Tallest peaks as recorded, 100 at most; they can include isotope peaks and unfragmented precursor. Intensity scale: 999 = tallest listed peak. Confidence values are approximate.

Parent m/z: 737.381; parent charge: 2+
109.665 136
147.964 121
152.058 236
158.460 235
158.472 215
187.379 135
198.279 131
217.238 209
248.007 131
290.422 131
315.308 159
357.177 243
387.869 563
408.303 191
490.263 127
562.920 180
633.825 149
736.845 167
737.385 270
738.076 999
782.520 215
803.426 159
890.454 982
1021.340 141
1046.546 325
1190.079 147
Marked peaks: b3 at 357.177, y4 at 490.263, precursor++ at 737.385, y7 at 803.426, y8 at 890.454, y10 at 1046.546
Hits:
#1 LDQAGVSELATNQK (0.90)
Modified residues: none
Monoisotopic mass: 1472.7471 Da
From protein: tRNA (guanine-N(1)-)-methyltransferase (trmD, P0A875)
Location: 94-107
Organism: Escherichia coli
Measured neutral mass: 1472.747 Da
Stretches of unproven order: L1-Q3, G5-V6, E8-A10, T11-K14

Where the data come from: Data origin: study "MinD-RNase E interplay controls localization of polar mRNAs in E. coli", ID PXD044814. Species of origin: Escherichia coli. The study asks which proteins localize E. coli mRNAs to the cell poles. Polar transcripts tagged with MS2 binding sites, or an untagged binding-site control, were expressed in a minicell-producing strain. Proteins bound to MS2-GFP were pulled down from purified minicells with anti-GFP and identified by LC-MS/MS. Sample details: strain: chi1488 (minicell-producing); material: minicells (cell poles); extract: anti-GFP pull-down of MS2-GFP-bound RNA, on-bead tryptic digest. Proteins were proteolysed with trypsin. The mass spectrometer was Q Exactive Plus. Multiply charged fragments may be listed at their singly charged m/z, since the data were charge-deconvoluted.